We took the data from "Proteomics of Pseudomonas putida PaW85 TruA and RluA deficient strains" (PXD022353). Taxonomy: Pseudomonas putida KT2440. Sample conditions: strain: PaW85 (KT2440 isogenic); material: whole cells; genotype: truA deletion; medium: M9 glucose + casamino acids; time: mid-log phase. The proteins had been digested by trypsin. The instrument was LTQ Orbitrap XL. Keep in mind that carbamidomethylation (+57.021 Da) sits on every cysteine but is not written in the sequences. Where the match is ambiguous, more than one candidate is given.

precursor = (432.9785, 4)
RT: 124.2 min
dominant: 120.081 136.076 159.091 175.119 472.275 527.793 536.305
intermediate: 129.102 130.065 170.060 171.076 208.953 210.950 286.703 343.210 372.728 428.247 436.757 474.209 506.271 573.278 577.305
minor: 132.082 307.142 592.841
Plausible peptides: {"WDGWLQAQGDKIRR": "99%"}
Modifications: none
Molecular formula: C77H117N25O21
Monoisotopic mass: 1727.8856 Da
Matched intensity: 53%
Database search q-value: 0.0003
From protein: Glutathione S-transferase family protein (PP_0335, Q88QZ9)
Protein positions: 127-140
Precursor neutral mass: 1727.885 Da
Order not shown by the fragments: W1-W4, G9-D10, K11-R13
Assigned peaks: 159.091 -> immonium W | 175.119 -> y1 | 286.703 -> y4^2 | 372.728 -> y6^2 | 428.247 -> y7-17^2 | 436.757 -> y7^2 | 472.275 -> y8^2 | 527.793 -> y9-17^2 | 536.305 -> y9^2 | 592.841 -> y10^2
Probable co-eluting peptide: MRADVFAYAPR, charge 3, m/z 432.89; its peaks: 343.210 -> y3 | 474.209 -> b4 | 506.271 -> y4 | 573.278 -> b5 | 577.305 -> y5